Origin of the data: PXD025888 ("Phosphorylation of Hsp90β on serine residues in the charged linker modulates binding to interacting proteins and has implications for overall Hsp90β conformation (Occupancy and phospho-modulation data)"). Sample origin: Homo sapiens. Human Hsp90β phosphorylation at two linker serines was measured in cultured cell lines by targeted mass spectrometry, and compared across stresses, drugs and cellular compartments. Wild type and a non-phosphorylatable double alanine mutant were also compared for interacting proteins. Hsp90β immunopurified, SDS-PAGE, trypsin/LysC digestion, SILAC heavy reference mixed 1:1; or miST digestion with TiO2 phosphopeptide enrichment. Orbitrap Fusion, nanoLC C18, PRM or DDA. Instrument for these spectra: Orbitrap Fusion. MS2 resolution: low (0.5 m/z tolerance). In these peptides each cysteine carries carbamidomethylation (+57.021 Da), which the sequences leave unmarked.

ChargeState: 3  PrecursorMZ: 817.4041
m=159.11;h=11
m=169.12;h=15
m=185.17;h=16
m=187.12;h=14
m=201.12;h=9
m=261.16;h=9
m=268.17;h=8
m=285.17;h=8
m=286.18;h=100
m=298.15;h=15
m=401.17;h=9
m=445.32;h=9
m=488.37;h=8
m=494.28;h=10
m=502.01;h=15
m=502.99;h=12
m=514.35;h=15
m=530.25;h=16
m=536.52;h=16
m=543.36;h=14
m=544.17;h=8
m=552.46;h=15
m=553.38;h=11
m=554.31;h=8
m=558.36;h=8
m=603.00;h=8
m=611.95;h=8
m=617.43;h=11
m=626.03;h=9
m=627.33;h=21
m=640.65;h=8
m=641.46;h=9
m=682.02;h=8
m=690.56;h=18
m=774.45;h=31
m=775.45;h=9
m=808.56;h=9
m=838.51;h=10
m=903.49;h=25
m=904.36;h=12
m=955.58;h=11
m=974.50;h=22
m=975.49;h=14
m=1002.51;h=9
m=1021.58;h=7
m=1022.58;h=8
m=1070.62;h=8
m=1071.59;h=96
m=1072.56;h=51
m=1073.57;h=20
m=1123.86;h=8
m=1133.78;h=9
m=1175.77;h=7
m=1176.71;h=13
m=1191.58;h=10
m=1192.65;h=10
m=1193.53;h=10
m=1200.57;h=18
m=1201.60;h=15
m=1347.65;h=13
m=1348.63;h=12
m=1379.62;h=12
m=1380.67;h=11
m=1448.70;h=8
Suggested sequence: VSGQGLHEGHTFEPAEFIIDTR[Label:13C(6)15N(4)], 0.99
Mass error: +0.1 ppm; Share of listed intensity explained: 69%; Protein: Filamin-A (FLNA, P21333); Protein's organism: Homo sapiens; Observed mass: 2449.190 Da; Stretches of unproven order: V1-S2, G3-H10
Matched peaks:
* 185.17 = y1
* 286.18 = y2
* 401.17 = y3
* 201.12 = y3^2+
* 627.33 = y5
* 774.45 = y6
* 903.49 = y7
* 974.50 = y8
* 1071.59 = y9
* 536.52 = y9^2+
* 1200.57 = y10
* 1347.65 = y11
* 1448.70 = y12
* 187.12 = b2
* 1002.51 = b10
* 502.01 = b10^2+
* 552.46 = b11^2+
* 626.03 = b12^2+
* 1379.62 = b13
* 690.56 = b13^2+
* 1133.78 = b21^2+
* 268.17 = y2-H2O
* 169.12 = b2-H2O
* 543.36 = b11-H2O^2+
* 159.11 = a2
* 514.35 = y4 or a6
* 775.45 = y6 M+1
* 904.36 = y7 M+1
* 975.49 = y8 M+1
* 1072.56 = y9 M+1
* 1201.60 = y10 M+1
* 1348.63 = y11 M+1
* 1380.67 = b13 M+1